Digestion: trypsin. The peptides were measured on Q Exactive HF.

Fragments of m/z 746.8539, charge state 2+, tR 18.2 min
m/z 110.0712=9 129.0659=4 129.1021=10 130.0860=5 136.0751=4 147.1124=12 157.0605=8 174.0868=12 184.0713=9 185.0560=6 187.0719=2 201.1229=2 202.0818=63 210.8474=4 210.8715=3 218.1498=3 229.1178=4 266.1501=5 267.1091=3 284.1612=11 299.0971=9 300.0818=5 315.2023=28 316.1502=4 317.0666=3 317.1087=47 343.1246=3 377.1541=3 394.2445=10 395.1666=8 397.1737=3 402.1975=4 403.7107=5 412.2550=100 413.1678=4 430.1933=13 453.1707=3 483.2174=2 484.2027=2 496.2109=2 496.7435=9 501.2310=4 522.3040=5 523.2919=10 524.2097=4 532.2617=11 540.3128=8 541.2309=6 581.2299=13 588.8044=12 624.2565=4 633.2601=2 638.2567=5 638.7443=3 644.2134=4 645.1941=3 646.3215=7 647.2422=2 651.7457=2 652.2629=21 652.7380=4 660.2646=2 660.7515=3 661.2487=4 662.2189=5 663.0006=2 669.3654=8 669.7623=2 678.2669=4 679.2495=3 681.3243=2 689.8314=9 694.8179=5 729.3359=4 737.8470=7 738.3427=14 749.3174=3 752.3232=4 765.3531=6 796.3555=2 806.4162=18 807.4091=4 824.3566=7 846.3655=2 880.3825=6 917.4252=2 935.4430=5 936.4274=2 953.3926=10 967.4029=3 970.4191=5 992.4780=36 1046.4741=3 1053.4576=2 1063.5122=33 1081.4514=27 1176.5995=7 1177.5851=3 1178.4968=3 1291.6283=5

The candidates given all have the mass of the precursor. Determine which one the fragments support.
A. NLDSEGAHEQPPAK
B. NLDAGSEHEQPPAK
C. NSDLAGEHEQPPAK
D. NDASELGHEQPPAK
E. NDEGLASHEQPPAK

Choice C, NSDLAGEHEQPPAK. b and y ions matched: 17 for A, 15 for B, 25 for C, 14 for D and 14 for E.

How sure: 0.99
Annotation:
* 110.0712 = imm. H
* 129.0659 = internal AG
* 129.1021 = y1-H2O
* 130.0860 = y1-NH3
* 147.1124 = y1
* 174.0868 = a2
* 184.0713 = b2-H2O
* 185.0560 = b2-NH3
* 187.0719 = internal GE
* 201.1229 = y2-NH3
* 202.0818 = b2
* 218.1498 = y2
* 229.1178 = internal DL
* 266.1501 = internal PPA
* 267.1091 = internal EH
* 299.0971 = b3-H2O
* 300.0818 = b3-NH3
* 315.2023 = y3
* 316.1502 = internal SDL
* 317.1087 = b3
* 377.1541 = internal HEQ-H2O
* 394.2445 = y4-H2O
* 395.1666 = internal HEQ
* 402.1975 = a4
* 403.7107 = y7 2+
* 412.2550 = y4
* 413.1678 = b4-NH3
* 430.1933 = b4
* 453.1707 = internal GEHE
* 483.2174 = b5-H2O
* 484.2027 = b5-NH3
* 496.7435 = y9 2+
* 501.2310 = b5
* 523.2919 = y5-NH3
* 524.2097 = internal EHEQ
* 532.2617 = y10 2+
* 540.3128 = y5
* 541.2309 = b10 2+
* 588.8044 = y11 2+
* 646.3215 = y12 2+
* 681.3243 = y13-NH3 2+
* 689.8314 = y13 2+
* 737.8470 = precursor-H2O 2+
* 738.3427 = precursor-NH3 2+
* 796.3555 = a8
* 806.4162 = y7
* 824.3566 = b8
* 953.3926 = b9
* 992.4780 = y9
* 1053.4576 = a10
* 1063.5122 = y10
* 1081.4514 = b10
* 1176.5995 = y11
* 1178.4968 = b11
* 1291.6283 = y12